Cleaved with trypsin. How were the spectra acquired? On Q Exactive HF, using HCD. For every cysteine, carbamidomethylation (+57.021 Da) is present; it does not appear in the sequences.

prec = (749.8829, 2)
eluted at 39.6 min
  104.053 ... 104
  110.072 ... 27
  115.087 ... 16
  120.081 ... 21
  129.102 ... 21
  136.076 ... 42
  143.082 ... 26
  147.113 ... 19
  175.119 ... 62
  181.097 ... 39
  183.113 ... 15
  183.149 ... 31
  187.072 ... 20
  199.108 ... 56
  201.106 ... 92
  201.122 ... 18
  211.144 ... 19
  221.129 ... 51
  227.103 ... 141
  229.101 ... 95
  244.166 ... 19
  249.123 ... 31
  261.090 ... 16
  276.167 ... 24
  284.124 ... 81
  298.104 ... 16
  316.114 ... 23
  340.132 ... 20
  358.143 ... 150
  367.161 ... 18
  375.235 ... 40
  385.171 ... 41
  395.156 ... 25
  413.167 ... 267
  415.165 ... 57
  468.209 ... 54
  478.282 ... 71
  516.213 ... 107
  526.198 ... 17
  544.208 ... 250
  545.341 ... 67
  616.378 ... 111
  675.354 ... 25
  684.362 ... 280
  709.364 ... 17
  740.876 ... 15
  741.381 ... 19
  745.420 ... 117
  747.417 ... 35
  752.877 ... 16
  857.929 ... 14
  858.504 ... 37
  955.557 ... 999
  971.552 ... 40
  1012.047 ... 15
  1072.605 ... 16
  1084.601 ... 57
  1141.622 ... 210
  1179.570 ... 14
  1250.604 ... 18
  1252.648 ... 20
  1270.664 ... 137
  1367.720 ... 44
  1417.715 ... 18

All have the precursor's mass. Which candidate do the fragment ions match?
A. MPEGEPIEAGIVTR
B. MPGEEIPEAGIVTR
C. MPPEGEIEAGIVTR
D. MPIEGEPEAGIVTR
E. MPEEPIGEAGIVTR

A fits best. Matched b and y ion counts: 18 for A, 15 for B, 11 for C, 10 for D and 12 for E.

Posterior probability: 99%
Matched peaks: {"y9": 955.557, "y13^2": 684.362, "internal PEGE": 413.167, "b5": 544.208, "y11": 1141.622, "b3": 358.143, "internal PE": 227.103, "y12": 1270.664, "y7": 745.420, "y6": 616.378, "a5": 516.213, "imm M": 104.053, "b2": 229.101, "a2": 201.106, "internal PEG": 284.124, "y9^2": 478.282, "y5": 545.341, "y1": 175.119, "y10": 1084.601, "b4": 415.165, "internal PE-28": 199.108, "y13": 1367.720, "y3": 375.235, "y8": 858.504, "internal PI-28": 183.149, "y13-18^2": 675.354, "y2": 276.167, "internal EGE": 316.114, "b3-18": 340.132, "internal EG": 187.072, "y12-18": 1252.648, "internal PI": 211.144, "parent-18^2 13C": 741.381, "internal VT": 201.122, "b5-18": 526.198, "internal EGE-18": 298.104, "internal VT-18": 183.113, "parent-18^2": 740.876}